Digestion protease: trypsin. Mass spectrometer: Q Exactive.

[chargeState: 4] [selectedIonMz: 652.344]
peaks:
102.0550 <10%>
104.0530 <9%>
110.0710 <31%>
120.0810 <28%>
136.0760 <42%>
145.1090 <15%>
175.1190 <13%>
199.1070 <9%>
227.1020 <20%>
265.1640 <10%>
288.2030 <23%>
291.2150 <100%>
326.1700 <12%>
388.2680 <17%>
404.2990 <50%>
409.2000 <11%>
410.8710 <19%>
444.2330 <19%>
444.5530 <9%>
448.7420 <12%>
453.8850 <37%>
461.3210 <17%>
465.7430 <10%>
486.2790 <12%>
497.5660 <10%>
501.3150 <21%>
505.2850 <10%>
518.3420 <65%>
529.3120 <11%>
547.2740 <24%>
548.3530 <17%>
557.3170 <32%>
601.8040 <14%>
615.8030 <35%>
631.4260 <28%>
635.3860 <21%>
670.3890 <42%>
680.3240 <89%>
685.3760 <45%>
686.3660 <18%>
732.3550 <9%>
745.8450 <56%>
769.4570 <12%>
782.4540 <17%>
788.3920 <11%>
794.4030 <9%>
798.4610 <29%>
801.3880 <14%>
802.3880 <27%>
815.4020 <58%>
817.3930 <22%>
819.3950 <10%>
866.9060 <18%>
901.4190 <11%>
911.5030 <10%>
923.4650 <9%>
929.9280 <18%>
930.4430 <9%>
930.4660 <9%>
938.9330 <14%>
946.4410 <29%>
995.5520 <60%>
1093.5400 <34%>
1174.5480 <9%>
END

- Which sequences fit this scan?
  1) [iTRAQ4plex]-TREGNDLYHEMIESGVINLK[iTRAQ4plex] | 99%

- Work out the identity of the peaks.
  291.2150 [y1]; 680.3240 [b10^2+]; 518.3420 [y3]; 745.8450 [b11^2+]; 404.2990 [y2]; 136.0760 [imm(Y)]; 453.8850 [b10^3+]; 615.8030 [b9^2+]; 1093.5400 [b8]; 110.0710 [imm(H)]; 631.4260 [y4]; 802.3880 [b12^2+]; 547.2740 [b8^2+]; 817.3930 [b6]; 501.3150 [y3-NH3]; 410.8710 [b9^3+]; 929.9280 [b15-H2O^2+]; 866.9060 [b13^2+]; 145.1090 [whole tag]; 938.9330 [b15^2+]; 409.2000 [b6^2+]; 901.4190 [b14-H2O^2+]; 102.0550 [imm(E)]; 465.7430 [b7^2+]; 497.5660 [b11^3+]; 104.0530 [imm(M)]

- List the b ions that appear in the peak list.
  b6, b7, b8, b9, b10, b11, b12, b13 and b15.

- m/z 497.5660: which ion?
  The ion b11^3+ accounts for m/z 497.5660: the first 11 residues (TREGNDLYHEM), charge 3+.

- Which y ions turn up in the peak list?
  y1, y2, y3 and y4.